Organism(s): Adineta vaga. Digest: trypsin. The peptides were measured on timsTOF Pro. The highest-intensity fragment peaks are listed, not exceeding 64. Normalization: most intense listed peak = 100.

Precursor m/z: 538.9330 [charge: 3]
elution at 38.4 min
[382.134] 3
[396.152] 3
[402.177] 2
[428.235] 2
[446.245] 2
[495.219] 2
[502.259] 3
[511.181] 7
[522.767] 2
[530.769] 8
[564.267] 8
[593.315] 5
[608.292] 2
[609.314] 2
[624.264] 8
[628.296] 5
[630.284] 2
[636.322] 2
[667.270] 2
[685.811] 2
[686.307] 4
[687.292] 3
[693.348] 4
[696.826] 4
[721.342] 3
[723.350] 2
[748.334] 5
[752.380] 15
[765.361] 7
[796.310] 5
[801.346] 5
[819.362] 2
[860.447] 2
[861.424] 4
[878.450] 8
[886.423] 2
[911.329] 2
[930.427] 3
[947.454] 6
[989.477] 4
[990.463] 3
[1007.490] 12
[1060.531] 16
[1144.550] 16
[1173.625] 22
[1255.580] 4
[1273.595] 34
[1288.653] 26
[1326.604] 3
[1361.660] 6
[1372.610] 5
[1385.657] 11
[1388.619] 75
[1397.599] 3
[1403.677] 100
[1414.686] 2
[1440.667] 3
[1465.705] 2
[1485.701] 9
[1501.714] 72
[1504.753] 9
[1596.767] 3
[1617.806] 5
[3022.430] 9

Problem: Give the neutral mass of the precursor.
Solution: It is 1613.777 Da, since (m/z − 1.00728) × 3 gives that value.

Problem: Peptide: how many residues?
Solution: The peptide has 13 residues.

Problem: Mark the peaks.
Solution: 593.315 (y4), 765.361 (y6 +GD), 878.450 (y7 +I), 1007.490 (y8 +E), 1144.550 (y9 +H), 1273.595 (y10 +E), 1388.619 (y11 +D), 1501.714 (y12 +L), 1440.667 (b12), 748.334 (y6-NH3), 860.447 (y7-H2O), 861.424 (y7-NH3), 989.477 (y8-H2O), 990.463 (y8-NH3), 564.267 (y9-NH3(2+)), 1255.580 (y10-H2O), 628.296 (y10-H2O(2+)), 685.811 (y11-H2O(2+)), 686.307 (y11-NH3(2+)), 382.134 (int(DEH)), 396.152 (int(EHE)), 495.219 (int(LDEH)), 511.181 (int(DEHE))

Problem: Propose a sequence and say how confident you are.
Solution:
1) LLDEHEIGDDFRR [very high, 99%]
Likely interfering peptide: LVDDILKEEDRDR (3+), giving 446.245 (y3), 819.362 (y6), 947.454 (y7), 1173.625 (y9), 1288.653 (y10), 1403.677 (y11)